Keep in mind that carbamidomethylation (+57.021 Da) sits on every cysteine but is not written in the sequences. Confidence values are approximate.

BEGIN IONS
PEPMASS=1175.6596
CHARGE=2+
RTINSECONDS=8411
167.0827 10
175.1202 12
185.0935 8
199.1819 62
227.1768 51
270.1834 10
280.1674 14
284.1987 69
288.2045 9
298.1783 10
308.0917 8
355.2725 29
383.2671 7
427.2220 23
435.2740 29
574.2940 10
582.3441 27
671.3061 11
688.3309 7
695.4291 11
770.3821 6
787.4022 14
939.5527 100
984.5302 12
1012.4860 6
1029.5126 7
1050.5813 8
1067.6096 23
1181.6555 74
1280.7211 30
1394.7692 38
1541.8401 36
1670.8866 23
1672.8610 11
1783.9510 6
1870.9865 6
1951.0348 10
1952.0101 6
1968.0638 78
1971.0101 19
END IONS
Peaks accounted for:
y1: 175.1202
y2: 288.2045
y3: 435.2740
y4: 582.3441
y5: 695.4291
y7: 939.5527
y8: 1067.6096
y9: 1181.6555
y10: 1280.7211
y11: 1394.7692
y12: 1541.8401
y13: 1670.8866
y14: 1783.9510
y15: 1870.9865
y16: 1968.0638
y16^2+: 984.5302
b2: 227.1768
b3: 284.1987
b4: 383.2671
y8-NH3: 1050.5813
y16-NH3: 1951.0348
a2: 199.1819
a4: 355.2725
int PS-H2O: 167.0827
int PS: 185.0935
int IGV: 270.1834
int PSL-H2O: 280.1674
int PSL: 298.1783
int PSLE: 427.2220
int PSLEF: 574.2940
int PSLEFN: 688.3309
Sequence: LIGVPSLEFNVNQPFLFFIR
Probability: 99%
Next best: nothing close
Calculated mass: 2349.2885 Da; Precursor mass error: +6.9 ppm; Matched intensity: 90%; Bonds covered: 17 of 19; Neutral mass: 2349.305 Da

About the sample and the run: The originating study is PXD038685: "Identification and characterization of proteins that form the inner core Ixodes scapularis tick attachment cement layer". The study covers Ixodes scapularis and Oryctolagus cuniculus. enzyme=trypsin. What were the spectra measured on? Q Exactive HF.